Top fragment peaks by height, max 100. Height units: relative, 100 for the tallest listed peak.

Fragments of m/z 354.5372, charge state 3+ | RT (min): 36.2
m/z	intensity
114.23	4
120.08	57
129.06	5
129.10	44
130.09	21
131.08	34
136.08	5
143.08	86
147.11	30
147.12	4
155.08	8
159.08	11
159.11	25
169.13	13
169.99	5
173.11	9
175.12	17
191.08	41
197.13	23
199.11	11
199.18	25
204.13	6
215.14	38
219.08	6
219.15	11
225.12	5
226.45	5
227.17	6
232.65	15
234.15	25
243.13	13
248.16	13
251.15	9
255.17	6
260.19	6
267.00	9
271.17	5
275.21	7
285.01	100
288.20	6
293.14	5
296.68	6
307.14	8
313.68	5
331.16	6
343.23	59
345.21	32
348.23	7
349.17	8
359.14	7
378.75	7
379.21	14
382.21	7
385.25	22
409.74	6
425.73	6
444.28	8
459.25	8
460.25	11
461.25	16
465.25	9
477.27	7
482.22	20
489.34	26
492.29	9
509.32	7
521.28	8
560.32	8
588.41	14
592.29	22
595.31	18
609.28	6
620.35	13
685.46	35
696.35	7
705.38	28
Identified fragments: y1 +K = 147.11; y2 +K = 275.21; y4 +TL = 489.34; y5 +V = 588.41; y6 +P = 685.46; y6²⁺ = 343.23; y7²⁺ +A = 378.75; b2 +SM = 219.08; y1-H2O = 129.10; y1-NH3 = 130.09; b4-H2O = 359.14; a2 = 191.08
Call: SMSAPVTLKK (0.99)
Chemical formula: C46H84N12O14S; Calculated mass: 1060.5951 Da; Precursor mass error: -5.0 ppm; Matched intensity: 24%; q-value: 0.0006; Neutral mass: 1060.590 Da; Order not fixed by the main ion series: S1-M2, T7-L8

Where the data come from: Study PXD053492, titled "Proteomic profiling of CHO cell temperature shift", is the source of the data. The sample was obtained from Cricetulus griseus. Conditions of this sample: strain: CHO-K1 (monoclonal antibody producing); material: cells; medium: SFM-II; treatment: 37 °C (no shift). Proteolysis was carried out with trypsin. Acquired on Orbitrap Eclipse with HCD.